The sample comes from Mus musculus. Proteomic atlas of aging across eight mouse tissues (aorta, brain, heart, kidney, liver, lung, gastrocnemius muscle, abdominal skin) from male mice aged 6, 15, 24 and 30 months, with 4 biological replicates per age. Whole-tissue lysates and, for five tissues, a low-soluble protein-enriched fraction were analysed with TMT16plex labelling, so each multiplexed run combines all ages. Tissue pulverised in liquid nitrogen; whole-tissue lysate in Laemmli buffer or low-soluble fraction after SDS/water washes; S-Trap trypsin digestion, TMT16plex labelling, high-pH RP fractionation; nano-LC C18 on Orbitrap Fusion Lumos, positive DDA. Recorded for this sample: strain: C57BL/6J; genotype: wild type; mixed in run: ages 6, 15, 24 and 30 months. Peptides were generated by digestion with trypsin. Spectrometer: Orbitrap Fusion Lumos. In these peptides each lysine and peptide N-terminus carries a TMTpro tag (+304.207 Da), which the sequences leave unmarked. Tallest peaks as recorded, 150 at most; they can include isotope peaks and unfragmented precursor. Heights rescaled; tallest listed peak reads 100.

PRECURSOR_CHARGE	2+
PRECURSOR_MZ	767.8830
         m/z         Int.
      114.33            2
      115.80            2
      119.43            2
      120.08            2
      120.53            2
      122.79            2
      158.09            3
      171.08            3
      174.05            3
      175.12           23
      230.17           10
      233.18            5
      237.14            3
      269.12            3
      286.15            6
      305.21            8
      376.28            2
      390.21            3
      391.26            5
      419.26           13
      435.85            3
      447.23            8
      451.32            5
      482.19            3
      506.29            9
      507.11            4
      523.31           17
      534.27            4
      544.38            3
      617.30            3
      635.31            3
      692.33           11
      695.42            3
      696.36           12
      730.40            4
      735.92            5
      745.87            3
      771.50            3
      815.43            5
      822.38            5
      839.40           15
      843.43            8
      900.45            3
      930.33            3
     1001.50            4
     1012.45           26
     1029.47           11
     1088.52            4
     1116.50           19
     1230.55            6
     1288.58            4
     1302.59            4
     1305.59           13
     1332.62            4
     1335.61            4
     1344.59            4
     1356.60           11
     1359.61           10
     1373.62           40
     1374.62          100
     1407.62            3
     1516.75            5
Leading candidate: NSW[Trp->Kynurenin]FGTSGSQR
Assignment confidence: 90%
Mods: oxidation to kynurenine on W3
Monoisotopic mass: 1533.7497 Da
Cleavages seen: 9 of 10
Source protein: Serine protease HTRA2, mitochondrial (Htra2, Q9JIY5)
Position in protein: 349-359
Observed mass: 1533.751 Da
Order not shown by the fragments: S9-Q10
Explained peaks:
- 120.08: imm F
- 158.09: y1-NH3
- 175.12: y1
- 286.15: y2-NH3
- 305.21: cleaved tag
- 390.21: y3
- 391.26: a1
- 419.26: b1
- 447.23: y4
- 506.29: b2
- 534.27: y5
- 617.30: y6-H2O
- 635.31: y6
- 692.33: y7
- 696.36: b3
- 815.43: a4
- 839.40: y8
- 843.43: b4
- 900.45: b5
- 1001.50: b6
- 1012.45: y9-NH3
- 1029.47: y9
- 1088.52: b7
- 1116.50: y10